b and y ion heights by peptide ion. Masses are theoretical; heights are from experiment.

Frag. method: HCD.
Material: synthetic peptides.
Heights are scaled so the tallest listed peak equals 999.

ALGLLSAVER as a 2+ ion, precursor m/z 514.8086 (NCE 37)
175.119, int 230 y1
185.128, int 370 b2
242.150, int 519 b3
304.162, int 40 y2
355.234, int 80 b4
403.230, int 60 y3
474.267, int 150 y4
561.299, int 749 y5
674.383, int 779 y6
787.467, int 110 y7
844.489, int 999 y8
957.573, int 20 y9

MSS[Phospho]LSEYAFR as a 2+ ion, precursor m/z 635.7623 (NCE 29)
175.119, int 100 y1
219.080, int 180 b2
322.187, int 90 y2
386.078, int 90 b3
393.224, int 180 y3
556.288, int 420 y4
685.330, int 330 y5
772.362, int 999 y6
885.446, int 200 y7
1052.445, int 140 y8
1139.477, int 60 y9

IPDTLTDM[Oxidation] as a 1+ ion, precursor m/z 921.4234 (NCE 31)
166.053, int 400 y1
211.144, int 170 b2
281.080, int 290 y2
326.171, int 160 b3
382.128, int 260 y3
427.219, int 999 b4
540.303, int 370 b5
641.350, int 130 b6
756.377, int 420 b7
808.339, int 360 y7